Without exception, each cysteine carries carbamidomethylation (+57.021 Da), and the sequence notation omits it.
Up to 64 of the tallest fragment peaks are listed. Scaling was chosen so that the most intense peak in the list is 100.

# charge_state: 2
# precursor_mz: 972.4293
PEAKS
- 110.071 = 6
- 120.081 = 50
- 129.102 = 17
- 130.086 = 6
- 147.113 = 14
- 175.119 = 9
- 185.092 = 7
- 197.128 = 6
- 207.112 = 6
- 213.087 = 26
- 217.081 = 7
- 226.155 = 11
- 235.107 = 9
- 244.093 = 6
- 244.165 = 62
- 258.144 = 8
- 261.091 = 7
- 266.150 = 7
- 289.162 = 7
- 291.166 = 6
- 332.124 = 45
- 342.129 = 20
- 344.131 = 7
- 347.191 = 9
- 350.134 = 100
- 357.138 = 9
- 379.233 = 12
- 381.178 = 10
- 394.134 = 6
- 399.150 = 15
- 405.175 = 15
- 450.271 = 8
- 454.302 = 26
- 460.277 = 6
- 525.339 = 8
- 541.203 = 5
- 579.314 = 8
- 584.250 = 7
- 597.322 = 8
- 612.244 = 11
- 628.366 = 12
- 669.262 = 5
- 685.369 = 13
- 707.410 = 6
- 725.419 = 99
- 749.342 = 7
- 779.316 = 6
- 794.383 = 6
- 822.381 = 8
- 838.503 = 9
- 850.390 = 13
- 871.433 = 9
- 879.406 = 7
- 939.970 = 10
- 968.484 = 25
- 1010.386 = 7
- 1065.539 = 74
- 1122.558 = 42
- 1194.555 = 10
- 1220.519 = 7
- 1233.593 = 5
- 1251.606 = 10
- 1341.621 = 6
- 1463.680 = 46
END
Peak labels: y1 147.113 | y2 244.165 | y4 454.302 | y5 525.339 | y6 685.369 | y8 871.433 | y9 968.484 | y10 1065.539 | y11 1122.558 | y12 1251.606 | y14 1463.680 | b2 235.107 | b3 350.134 | y1-H2O 129.102 | y1-NH3 130.086 | y2-H2O 226.155 | y12-H2O 1233.593 | b3-H2O 332.124 | a2 207.112 | int. PD-CO 185.092 | int. PD 213.087 | int. PDE 342.129 | int. APLP 379.233 | int. EGPP 381.178 | int. PDEG 399.150 | int. PPGEC 541.203 | int. PPGECA 612.244 | imm(F) 120.081
Rank 1: FSDMPDEGPPGECAPLPK (firm, 99%)
Molecular formula: C84H126N20O29S2 | Precursor error: -0.0 ppm | Matched intensity: 65% | Cleavages seen: 13 of 17 | Measured neutral mass: 1942.844 Da | Order not shown by the fragments: F1-S2, P5-D6, G11-E12, P15-L16

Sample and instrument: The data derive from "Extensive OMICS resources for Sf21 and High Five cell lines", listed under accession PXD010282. Organisms in this study: Spodoptera frugiperda and Trichoplusia ni. Sample conditions: strain: Sf21; material: cells; extract: tryptic peptides, high pH reversed-phase prefractionated; method: MaxQuant Andromeda peak list, HCD FTMS. Digestion was done with trypsin. Processing: isotope clusters collapsed and converted to charge 1; other peaks left as measured.